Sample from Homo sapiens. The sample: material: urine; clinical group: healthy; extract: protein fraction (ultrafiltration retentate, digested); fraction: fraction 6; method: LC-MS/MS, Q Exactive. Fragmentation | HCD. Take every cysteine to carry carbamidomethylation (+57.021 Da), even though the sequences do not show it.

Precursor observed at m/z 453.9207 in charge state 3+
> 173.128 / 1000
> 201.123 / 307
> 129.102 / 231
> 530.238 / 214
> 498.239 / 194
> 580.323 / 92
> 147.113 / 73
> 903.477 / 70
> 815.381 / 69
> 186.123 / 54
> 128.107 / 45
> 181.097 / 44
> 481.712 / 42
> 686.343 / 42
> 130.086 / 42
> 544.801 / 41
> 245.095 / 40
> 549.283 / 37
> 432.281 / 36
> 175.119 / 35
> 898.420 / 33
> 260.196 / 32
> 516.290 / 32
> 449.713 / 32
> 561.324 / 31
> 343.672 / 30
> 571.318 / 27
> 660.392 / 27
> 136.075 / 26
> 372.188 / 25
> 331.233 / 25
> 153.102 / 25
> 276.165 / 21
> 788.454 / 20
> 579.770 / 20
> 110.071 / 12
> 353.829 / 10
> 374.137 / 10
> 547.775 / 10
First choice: SLAGKDQVETALK (0.99)
Formula: C58H102N16O21 | Monoisotopic mass: 1358.7405 Da | Precursor mass error: -0.2 ppm | Matched intensity: 69% | Bond coverage: 11 of 12 | Protein's organism: Homo sapiens | Stretches of unproven order: S1-L2
Matched peaks:
y1-H2O 129.10
y1-NH3 130.09
y1 147.11
a2 173.13
int. GK 186.12
b2 201.12
y2 260.20
y3 331.23
int. KDQ 372.19
y4 432.28
y9++ 516.29
y10++ 544.80
y5 561.32
y11-H2O++ 571.32
y11++ 580.32
y6 660.39
y7 788.45
y8 903.48